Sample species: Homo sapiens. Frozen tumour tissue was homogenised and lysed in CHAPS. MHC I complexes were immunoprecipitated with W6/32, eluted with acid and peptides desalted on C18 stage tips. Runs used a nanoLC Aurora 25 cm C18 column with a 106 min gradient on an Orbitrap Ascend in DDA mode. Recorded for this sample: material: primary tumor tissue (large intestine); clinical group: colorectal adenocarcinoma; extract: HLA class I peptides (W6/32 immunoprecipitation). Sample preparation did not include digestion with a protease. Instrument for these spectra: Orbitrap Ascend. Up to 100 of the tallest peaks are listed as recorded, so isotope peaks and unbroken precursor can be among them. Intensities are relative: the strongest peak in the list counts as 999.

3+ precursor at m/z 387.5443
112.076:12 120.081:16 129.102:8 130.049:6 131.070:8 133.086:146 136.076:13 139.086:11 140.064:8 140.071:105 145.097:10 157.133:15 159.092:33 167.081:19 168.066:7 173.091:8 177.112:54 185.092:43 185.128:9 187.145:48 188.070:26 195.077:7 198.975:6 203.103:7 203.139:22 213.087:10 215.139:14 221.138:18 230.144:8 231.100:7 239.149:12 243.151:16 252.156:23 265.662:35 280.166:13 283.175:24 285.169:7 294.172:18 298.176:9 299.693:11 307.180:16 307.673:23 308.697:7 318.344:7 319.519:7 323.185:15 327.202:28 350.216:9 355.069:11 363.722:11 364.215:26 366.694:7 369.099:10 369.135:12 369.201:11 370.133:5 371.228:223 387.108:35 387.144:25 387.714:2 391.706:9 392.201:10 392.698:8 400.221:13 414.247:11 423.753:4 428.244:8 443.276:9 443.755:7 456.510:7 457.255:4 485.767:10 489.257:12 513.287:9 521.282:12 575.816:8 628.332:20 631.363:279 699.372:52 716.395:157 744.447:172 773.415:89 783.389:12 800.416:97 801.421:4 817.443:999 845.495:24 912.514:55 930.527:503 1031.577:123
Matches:
1) ETITARRQW (secure)
PTMs: none; Elemental formula: C50H81N17O15; Calculated monoisotopic mass: 1159.6098 Da; Matched intensity: 54%; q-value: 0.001; From protein: AT-rich interactive domain-containing protein 5B (ARID5B, Q14865); Organism: Homo sapiens; Neutral mass: 1159.611 Da
Peak annotations: 145.097 [TA-28 internal]; 159.092 [W immonium]; 173.091 [TA internal]; 187.145 [TI-28 internal]; 203.103 [a2]; 213.087 [b2-18]; 215.139 [TI internal]; 231.100 [b2]; 285.169 [RQ internal]; 323.185 [y4(2+)]; 400.221 [y6-18(2+)]; 457.255 [y7-17(2+)]; 489.257 [y3]; 628.332 [y4-17]; 699.372 [y5-17]; 716.395 [y5]; 800.416 [y6-17]; 801.421 [y6-17 M+1]; 817.443 [y6]; 912.514 [y7-18]; 930.527 [y7]; 1031.577 [y8]